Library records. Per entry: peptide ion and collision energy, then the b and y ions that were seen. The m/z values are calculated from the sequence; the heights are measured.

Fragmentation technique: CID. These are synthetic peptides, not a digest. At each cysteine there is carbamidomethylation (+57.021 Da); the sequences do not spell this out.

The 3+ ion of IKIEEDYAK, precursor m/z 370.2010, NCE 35
- 364.69 = 999 <b(6)^2>
- 496.24 = 748 <y(4)>
- 381.21 = 684 <y(3)>
- 434.21 = 635 <y(7)^2>
- 625.28 = 370 <y(5)>
- 218.15 = 277 <y(2)>
- 242.19 = 248 <b(2)>
- 242.66 = 248 <b(4)^2>
- 307.18 = 246 <b(5)^2>
- 147.11 = 144 <y(1)>
- 728.38 = 114 <b(6)>
- 248.62 = 101 <y(4)^2>
- 484.31 = 100 <b(4)>
- 754.33 = 88 <y(6)>
- 867.41 = 63 <y(7)>
- 191.11 = 58 <y(3)^2>
- 613.36 = 55 <b(5)>
- 481.75 = 49 <b(8)^2>
- 891.45 = 39 <b(7)>
- 446.23 = 38 <b(7)^2>
- 313.15 = 28 <y(5)^2>
- 178.14 = 4 <b(3)^2>
- 377.67 = 2 <y(6)^2>
- 121.60 = 1 <b(2)^2>

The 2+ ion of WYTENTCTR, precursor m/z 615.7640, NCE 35
- 881.38 = 999 <y(7)>
- 350.15 = 196 <b(2)>
- 651.29 = 152 <y(5)>
- 780.33 = 142 <y(6)>
- 436.20 = 103 <y(3)>
- 537.24 = 92 <y(4)>
- 451.20 = 79 <b(3)>
- 1044.44 = 64 <y(8)>
- 276.17 = 57 <y(2)>
- 580.24 = 42 <b(4)>
- 441.19 = 25 <y(7)^2>
- 694.28 = 23 <b(5)>
- 795.33 = 17 <b(6)>
- 522.72 = 10 <y(8)^2>
- 1056.41 = 9 <b(8)>
- 955.36 = 8 <b(7)>
- 175.12 = 6 <y(1)>
- 326.15 = 3 <y(5)^2>
- 269.13 = 1 <y(4)^2>

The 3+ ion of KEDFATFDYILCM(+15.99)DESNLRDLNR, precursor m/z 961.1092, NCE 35
- 1146.03 = 999 <y(18)^2>
- 1312.59 = 984 <y(21)^2>
- 1378.64 = 965 <y(11)>
- 1255.08 = 843 <y(20)^2>
- 1181.54 = 787 <y(19)^2>
- 1095.50 = 616 <y(17)^2>
- 1183.03 = 553 <b(19)^2>
- 1021.97 = 433 <y(16)^2>
- 558.79 = 355 <y(9)^2>
- 559.25 = 298 <b(9)^2>
- 402.25 = 291 <y(3)>
- 1240.54 = 285 <b(20)^2>
- 1117.48 = 215 <b(9)>
- 1116.58 = 197 <y(9)>
- 826.38 = 197 <y(13)^2>
- 964.45 = 190 <y(15)^2>
- 882.92 = 187 <y(14)^2>
- 883.38 = 187 <b(14)^2>
- 373.17 = 135 <b(3)>
- 1231.60 = 134 <y(10)>
- 991.41 = 127 <b(16)^2>
- 591.28 = 122 <b(5)>
- 839.39 = 118 <b(7)>
- 494.27 = 106 <y(8)^2>
- 1230.57 = 104 <b(10)>
- 769.84 = 91 <y(12)^2>
- 692.33 = 83 <b(6)>
- 520.24 = 78 <b(4)>
- 517.27 = 72 <y(4)>
- 1343.65 = 72 <b(11)>
- 1104.98 = 70 <b(18)^2>
- 987.53 = 63 <y(8)>
- 1354.10 = 53 <b(22)^2>
- 616.30 = 49 <y(10)^2>
- 1765.74 = 47 <b(14)>
- 954.42 = 42 <b(8)>
- 786.46 = 41 <y(6)>
- 900.50 = 35 <y(7)>
- 752.34 = 34 <b(12)^2>
- 450.75 = 25 <y(7)^2>
- 672.33 = 25 <b(11)^2>
- 689.82 = 24 <y(11)^2>
- 673.37 = 17 <y(5)>
- 1503.68 = 15 <b(12)>
- 337.19 = 14 <y(5)^2>
- 1048.43 = 14 <b(17)^2>
- 289.16 = 13 <y(2)>
- 393.73 = 12 <y(6)^2>
- 1894.79 = 11 <b(15)>
- 420.20 = 9 <b(7)^2>
- 477.71 = 7 <b(8)^2>
- 1651.75 = 7 <y(13)>
- 346.67 = 5 <b(6)^2>
- 296.14 = 5 <b(5)^2>
- 1650.72 = 4 <b(13)>
- 1764.84 = 4 <y(14)>
- 1538.67 = 2 <y(12)>
- 1927.90 = 1 <y(15)>
- 1981.82 = 1 <b(16)>

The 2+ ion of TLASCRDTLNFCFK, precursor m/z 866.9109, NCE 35
- 804.37 = 999 <b(7)>
- 1132.54 = 903 <b(10)>
- 1279.61 = 854 <b(11)>
- 1018.50 = 814 <b(9)>
- 759.85 = 746 <y(12)^2>
- 929.45 = 742 <y(7)>
- 715.32 = 644 <y(5)>
- 601.28 = 641 <y(4)>
- 454.21 = 570 <y(3)>
- 1439.64 = 561 <b(12)>
- 724.33 = 298 <y(11)^2>
- 294.18 = 285 <y(2)>
- 1586.71 = 279 <b(13)>
- 905.41 = 272 <b(8)>
- 828.41 = 266 <y(6)>
- 640.31 = 243 <b(11)^2>
- 1044.48 = 196 <y(8)>
- 689.34 = 192 <b(6)>
- 720.32 = 187 <b(12)^2>
- 816.39 = 152 <y(13)^2>
- 1518.68 = 118 <y(12)>
- 566.77 = 109 <b(10)^2>
- 680.81 = 102 <y(10)^2>
- 1447.65 = 83 <y(11)>
- 1200.58 = 82 <y(9)>
- 793.86 = 68 <b(13)^2>
- 533.24 = 64 <b(5)>
- 1360.61 = 55 <y(10)>
- 600.80 = 45 <y(9)^2>
- 286.18 = 40 <b(3)>
- 522.74 = 21 <y(8)^2>
- 373.21 = 19 <b(4)>
- 465.23 = 10 <y(7)^2>
- 453.21 = 8 <b(8)^2>
- 1631.77 = 3 <y(13)>

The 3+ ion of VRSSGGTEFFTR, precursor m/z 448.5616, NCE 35
- 570.30 = 999 <y(4)>
- 423.24 = 806 <y(3)>
- 387.69 = 803 <b(8)^2>
- 285.66 = 500 <y(4)^2>
- 461.22 = 328 <b(9)^2>
- 774.37 = 230 <b(8)>
- 276.17 = 218 <y(2)>
- 534.76 = 164 <b(10)^2>
- 645.33 = 121 <b(7)>
- 699.35 = 115 <y(5)>
- 323.17 = 108 <b(7)^2>
- 350.18 = 100 <y(5)^2>
- 430.24 = 82 <b(4)>
- 429.21 = 60 <y(7)^2>
- 175.12 = 54 <y(1)>
- 400.70 = 53 <y(6)^2>
- 544.28 = 53 <b(6)>
- 544.75 = 53 <y(10)^2>
- 212.12 = 38 <y(3)^2>
- 585.28 = 31 <b(11)^2>
- 256.18 = 16 <b(2)>
- 487.26 = 14 <b(5)>
- 457.72 = 14 <y(8)^2>
- 921.44 = 10 <b(9)>
- 244.13 = 6 <b(5)^2>
- 343.21 = 6 <b(3)>
- 501.24 = 5 <y(9)^2>
- 800.39 = 1 <y(6)>
- 857.42 = 1 <y(7)>

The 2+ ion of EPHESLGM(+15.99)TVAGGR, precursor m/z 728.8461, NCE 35
- 615.80 = 999 <y(12)^2>
- 664.32 = 214 <y(13)^2>
- 964.49 = 70 <y(10)>
- 764.37 = 56 <y(8)>
- 693.32 = 29 <b(6)>
- 289.16 = 28 <y(3)>
- 1093.53 = 24 <y(11)>
- 360.20 = 22 <y(4)>
- 707.35 = 22 <y(7)>
- 1168.53 = 17 <b(11)>
- 877.46 = 17 <y(9)>
- 560.32 = 14 <y(6)>
- 1230.59 = 12 <y(12)>
- 459.27 = 9 <y(5)>
- 1097.49 = 6 <b(10)>
- 897.38 = 6 <b(8)>
- 584.77 = 6 <b(11)^2>
- 364.16 = 6 <b(3)>
- 1282.57 = 5 <b(13)>
- 998.42 = 5 <b(9)>
- 580.24 = 5 <b(5)>
- 493.20 = 5 <b(4)>
- 549.25 = 5 <b(10)^2>
- 547.27 = 4 <y(11)^2>
- 449.19 = 3 <b(8)^2>
- 354.18 = 3 <y(7)^2>
- 613.28 = 3 <b(12)^2>
- 227.10 = 3 <b(2)>
- 1225.55 = 2 <b(12)>
- 232.14 = 1 <y(2)>
- 439.23 = 1 <y(9)^2>

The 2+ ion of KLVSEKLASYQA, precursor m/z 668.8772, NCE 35
- 624.35 = 999 <b(11)^2>
- 869.55 = 539 <b(8)>
- 1119.64 = 528 <b(10)>
- 996.50 = 479 <y(9)>
- 1095.57 = 381 <y(10)>
- 557.33 = 293 <b(5)>
- 956.58 = 270 <b(9)>
- 1208.65 = 259 <y(11)>
- 780.43 = 228 <y(7)>
- 341.25 = 198 <b(3)>
- 652.33 = 156 <y(6)>
- 909.47 = 141 <y(8)>
- 798.51 = 137 <b(7)>
- 604.83 = 133 <y(11)^2>
- 468.21 = 109 <y(4)>
- 428.29 = 105 <b(4)>
- 685.42 = 100 <b(6)>
- 539.25 = 100 <y(5)>
- 560.32 = 91 <b(10)^2>
- 242.19 = 87 <b(2)>
- 218.11 = 75 <y(2)>
- 381.18 = 50 <y(3)>
- 455.24 = 11 <y(8)^2>

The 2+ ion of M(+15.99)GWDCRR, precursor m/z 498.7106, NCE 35
- 491.25 = 999 <y(3)>
- 506.17 = 214 <b(4)>
- 391.14 = 210 <b(3)>
- 175.12 = 203 <y(1)>
- 396.68 = 161 <y(5)^2>
- 425.19 = 115 <y(6)^2>
- 822.30 = 106 <b(6)>
- 606.28 = 54 <y(4)>
- 303.64 = 44 <y(4)^2>
- 205.06 = 41 <b(2)>
- 849.38 = 35 <y(6)>
- 666.20 = 29 <b(5)>
- 331.22 = 27 <y(2)>
- 792.36 = 4 <y(5)>

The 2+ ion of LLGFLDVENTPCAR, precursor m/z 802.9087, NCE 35
- 503.24 = 999 <y(4)>
- 847.37 = 591 <y(7)>
- 1061.47 = 570 <y(9)>
- 718.33 = 430 <y(6)>
- 1174.55 = 384 <y(10)>
- 1102.58 = 354 <b(10)>
- 946.44 = 287 <y(8)>
- 604.29 = 276 <y(5)>
- 758.44 = 247 <b(7)>
- 689.82 = 217 <y(12)^2>
- 887.49 = 177 <b(8)>
- 659.38 = 145 <b(6)>
- 431.27 = 125 <b(4)>
- 544.35 = 124 <b(5)>
- 661.31 = 103 <y(11)^2>
- 1001.53 = 96 <b(9)>
- 1378.64 = 79 <y(12)>
- 746.37 = 73 <y(13)^2>
- 1430.70 = 55 <b(13)>
- 424.19 = 43 <y(7)^2>
- 587.78 = 42 <y(10)^2>
- 406.19 = 36 <y(3)>
- 284.20 = 26 <b(3)>
- 531.24 = 26 <y(9)^2>
- 1359.66 = 25 <b(12)>
- 1321.62 = 18 <y(11)>
- 1199.63 = 14 <b(11)>
- 246.16 = 12 <y(2)>
- 227.18 = 5 <b(2)>
- 1491.73 = 2 <y(13)>

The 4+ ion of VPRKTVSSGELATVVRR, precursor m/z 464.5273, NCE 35
- 587.83 = 999 <y(11)^2>
- 586.01 = 943 <y(16)^3>
- 544.31 = 376 <y(10)^2>
- 500.80 = 291 <y(9)^2>
- 481.32 = 262 <b(4)>
- 407.77 = 258 <y(7)^2>
- 501.63 = 243 <y(14)^3>
- 582.37 = 202 <b(5)>
- 291.69 = 185 <b(5)^2>
- 561.00 = 174 <b(16)^3>
- 637.36 = 168 <y(12)^2>
- 553.66 = 109 <y(15)^3>
- 341.22 = 106 <b(6)^2>
- 529.36 = 99 <y(4)>
- 613.35 = 96 <b(12)^2>
- 521.29 = 76 <b(10)^2>
- 384.74 = 71 <b(7)^2>
- 428.26 = 69 <b(8)^2>
- 351.22 = 68 <y(6)^2>
- 472.29 = 63 <y(8)^2>
- 430.29 = 62 <y(3)>
- 272.18 = 60 <y(7)^3>
- 630.40 = 57 <y(5)>
- 175.12 = 54 <y(1)>
- 577.83 = 51 <b(11)^2>
- 681.44 = 49 <b(6)>
- 687.89 = 42 <y(13)^2>
- 315.71 = 42 <y(5)^2>
- 663.87 = 37 <b(13)^2>
- 409.23 = 36 <b(12)^3>
- 353.23 = 31 <b(3)>
- 265.18 = 29 <y(4)^2>
- 442.92 = 25 <b(13)^3>
- 241.17 = 25 <b(4)^2>
- 385.56 = 23 <b(11)^3>
- 392.22 = 22 <y(11)^3>
- 363.21 = 20 <y(10)^3>
- 425.25 = 18 <y(12)^3>
- 751.94 = 17 <y(14)^2>
- 304.85 = 16 <b(9)^3>
- 331.22 = 16 <y(2)>
- 197.13 = 15 <b(2)>
- 713.41 = 13 <b(14)^2>
- 1000.59 = 10 <y(9)>
- 347.86 = 9 <b(10)^3>
- 701.44 = 9 <y(6)>
- 334.20 = 9 <y(9)^3>
- 215.65 = 8 <y(3)^2>
- 166.11 = 8 <y(2)^2>
- 508.96 = 7 <b(15)^3>
- 210.81 = 6 <y(5)^3>
- 768.47 = 5 <b(7)>
- 256.83 = 5 <b(7)^3>
- 475.94 = 5 <b(14)^3>
- 315.19 = 5 <y(8)^3>
- 227.82 = 3 <b(6)^3>
- 194.80 = 3 <b(5)^3>
- 762.94 = 3 <b(15)^2>
- 458.93 = 2 <y(13)^3>
- 814.53 = 2 <y(7)>
- 1041.57 = 2 <b(10)>
- 855.50 = 1 <b(8)>
- 912.53 = 1 <b(9)>
- 177.12 = 1 <b(3)^2>
- 177.12 = 1 <y(4)^3>
- 1087.62 = 1 <y(10)>
- 840.99 = 1 <b(16)^2>

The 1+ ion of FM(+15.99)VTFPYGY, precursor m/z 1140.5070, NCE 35
- 499.22 = 999 <y(4)>
- 642.30 = 445 <b(5)>
- 959.43 = 391 <b(8)>
- 646.29 = 295 <y(5)>
- 902.41 = 231 <b(7)>
- 747.33 = 166 <y(6)>
- 846.40 = 125 <y(7)>
- 394.18 = 35 <b(3)>
- 495.23 = 30 <b(4)>
- 402.17 = 30 <y(3)>
- 739.35 = 26 <b(6)>
- 993.44 = 4 <y(8)>

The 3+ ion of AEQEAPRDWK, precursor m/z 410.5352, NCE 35
- 515.26 = 999 <y(8)^2>
- 333.19 = 178 <y(2)>
- 201.09 = 134 <b(2)>
- 449.21 = 130 <b(8)^2>
- 451.23 = 113 <y(7)^2>
- 579.78 = 84 <y(9)^2>
- 542.25 = 58 <b(9)^2>
- 386.71 = 41 <y(6)^2>
- 329.15 = 20 <b(3)>
- 351.19 = 16 <y(5)^2>
- 458.19 = 14 <b(4)>
- 529.23 = 6 <b(5)>
- 391.69 = 4 <b(7)^2>
- 772.41 = 3 <y(6)>
- 701.37 = 3 <y(5)>
- 147.11 = 2 <y(1)>
- 302.66 = 2 <y(4)^2>
- 448.22 = 2 <y(3)>
- 901.45 = 1 <y(7)>
- 167.10 = 1 <y(2)^2>
- 782.38 = 1 <b(7)>

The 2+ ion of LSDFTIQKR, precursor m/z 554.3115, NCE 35
- 497.77 = 999 <y(8)^2>
- 544.36 = 753 <y(4)>
- 396.74 = 638 <y(6)^2>
- 454.25 = 630 <y(7)^2>
- 645.40 = 504 <y(5)>
- 792.47 = 375 <y(6)>
- 431.27 = 289 <y(3)>
- 907.50 = 249 <y(7)>
- 303.21 = 117 <y(2)>
- 316.15 = 113 <b(3)>
- 175.12 = 95 <y(1)>
- 463.22 = 89 <b(4)>
- 933.50 = 76 <b(8)>
- 677.35 = 70 <b(6)>
- 994.53 = 69 <y(8)>
- 201.12 = 54 <b(2)>
- 323.21 = 47 <y(5)^2>
- 805.41 = 41 <b(7)>
- 467.26 = 39 <b(8)^2>
- 564.27 = 38 <b(5)>
- 272.68 = 20 <y(4)^2>

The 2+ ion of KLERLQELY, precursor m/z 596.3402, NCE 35
- 505.80 = 999 <b(8)^2>
- 1063.58 = 167 <y(8)>
- 449.26 = 137 <b(7)^2>
- 768.47 = 122 <b(6)>
- 897.52 = 114 <b(7)>
- 950.49 = 100 <y(7)>
- 295.17 = 56 <y(2)>
- 640.41 = 54 <b(5)>
- 821.45 = 52 <y(6)>
- 1010.60 = 44 <b(8)>
- 527.33 = 38 <b(4)>
- 371.23 = 36 <b(3)>
- 182.08 = 27 <y(1)>
- 242.19 = 22 <b(2)>
- 384.74 = 21 <b(6)^2>
- 552.27 = 13 <y(4)>
- 665.35 = 7 <y(5)>
- 424.21 = 4 <y(3)>
- 475.75 = 3 <y(7)^2>
- 532.29 = 2 <y(8)^2>
- 320.71 = 1 <b(5)^2>